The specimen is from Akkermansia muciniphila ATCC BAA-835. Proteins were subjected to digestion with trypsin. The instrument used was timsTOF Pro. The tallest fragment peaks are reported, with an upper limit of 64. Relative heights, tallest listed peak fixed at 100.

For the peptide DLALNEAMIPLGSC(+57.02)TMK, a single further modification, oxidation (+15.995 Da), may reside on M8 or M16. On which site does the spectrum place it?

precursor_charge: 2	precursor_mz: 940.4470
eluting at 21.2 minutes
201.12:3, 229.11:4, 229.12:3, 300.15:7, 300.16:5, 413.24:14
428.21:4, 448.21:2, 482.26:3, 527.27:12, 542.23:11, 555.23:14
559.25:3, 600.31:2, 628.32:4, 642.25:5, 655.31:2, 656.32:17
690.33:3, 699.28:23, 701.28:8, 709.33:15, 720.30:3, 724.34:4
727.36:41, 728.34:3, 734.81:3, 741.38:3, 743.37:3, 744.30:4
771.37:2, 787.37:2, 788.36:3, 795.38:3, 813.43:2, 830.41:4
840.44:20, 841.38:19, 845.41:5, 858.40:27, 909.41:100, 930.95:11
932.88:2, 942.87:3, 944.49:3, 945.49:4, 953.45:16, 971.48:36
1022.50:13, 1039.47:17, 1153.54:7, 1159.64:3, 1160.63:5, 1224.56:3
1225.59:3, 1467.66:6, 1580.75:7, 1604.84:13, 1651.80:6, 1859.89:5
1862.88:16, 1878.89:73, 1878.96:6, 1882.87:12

When tested against b_8+ at 858.40, y_8+ at 909.41 and b_9+ at 971.48, the placement at M16 holds and the placement at M8 does not. M16 carries the modification: DLALNEAMIPLGSC(+57.02)TM(+15.99)K.

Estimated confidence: 0.99
Assignments: y_4+ = 555.23 | y_5+ = 642.25 | y_6+ = 699.28 | y_8+ = 909.41 | y_9+ = 1022.50 | y_10+ = 1153.54 | y_11+ = 1224.56 | y_13+ = 1467.66 | y_14+ = 1580.75 | y_15+ = 1651.80 | b_2+ = 229.12 | b_3+ = 300.15 | b_4+ = 413.24 | b_6+ = 656.32 | b_7+ = 727.36 | b_8+ = 858.40 | b_9+ = 971.48 | y_8-CH4SO+ = 845.41 | b_8-NH3+ = 841.38 | a_2+ = 201.12 | a_6+ = 628.32 | a_8+ = 830.41 | int ALNE = 428.21
Likely co-fragmented peptide: VVEAEAQIPM(+15.99)AMAEAFR (2+, m/z 939.96): y_6+ = 724.34 | y_7+ = 795.38 | b_8+ = 840.44 | y_9+ = 1039.47